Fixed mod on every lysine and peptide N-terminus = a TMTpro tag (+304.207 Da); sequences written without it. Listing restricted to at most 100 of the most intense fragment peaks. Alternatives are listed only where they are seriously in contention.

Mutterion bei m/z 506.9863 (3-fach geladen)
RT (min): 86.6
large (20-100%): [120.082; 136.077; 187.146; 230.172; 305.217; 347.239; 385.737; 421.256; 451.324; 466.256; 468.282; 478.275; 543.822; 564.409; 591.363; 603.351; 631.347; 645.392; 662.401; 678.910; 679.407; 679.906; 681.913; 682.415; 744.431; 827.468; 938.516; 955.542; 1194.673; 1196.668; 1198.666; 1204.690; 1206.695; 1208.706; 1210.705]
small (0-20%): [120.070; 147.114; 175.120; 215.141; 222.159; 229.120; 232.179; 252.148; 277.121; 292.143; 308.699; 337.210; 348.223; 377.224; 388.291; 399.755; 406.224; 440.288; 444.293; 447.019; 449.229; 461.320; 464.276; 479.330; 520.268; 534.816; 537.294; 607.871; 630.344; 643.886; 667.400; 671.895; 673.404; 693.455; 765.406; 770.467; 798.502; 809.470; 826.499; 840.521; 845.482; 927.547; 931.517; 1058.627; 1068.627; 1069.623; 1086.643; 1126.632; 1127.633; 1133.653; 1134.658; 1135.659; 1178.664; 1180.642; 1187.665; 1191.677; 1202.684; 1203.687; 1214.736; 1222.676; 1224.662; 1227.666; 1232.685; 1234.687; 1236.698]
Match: RFAFELK
Confidence: confident
Runners-up: n/a
Modified residues: only the fixed ones
Chemical formula: C60[13C]14H117N13[15N]4O16
Precursor mass error: +10.2 ppm
Matched intensity: 23%
Bond coverage: 5 of 6
Source protein: Dedicator of cytokinesis protein 9 (Dock9, Q8BIK4)
Position in protein: 257-263
Residues the ladder does not order: F2-A3
Annotation: 120.08 imm F, 451.32 y1, 662.40 b3-17, 955.54 b5, 305.22 whole tag, 564.41 y2, 591.36 b2-17, 478.28 b5^2, 938.52 b5-17, 809.47 b4-17, 693.46 y3, 840.52 y4, 927.55 a5, 534.82 b6^2, 1069.62 b6 13C, 461.32 b1, 1068.63 b6, 826.50 b4, 1058.63 y6, 798.50 a4

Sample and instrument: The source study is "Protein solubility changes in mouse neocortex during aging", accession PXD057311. The sample was taken from Mus musculus. Conditions of this sample: run type: fraction series; material: neocortex; fraction: basic pH fraction 30. Cleavage enzyme: trypsin. MS/MS on Orbitrap Exploris 480, fragmentation by HCD.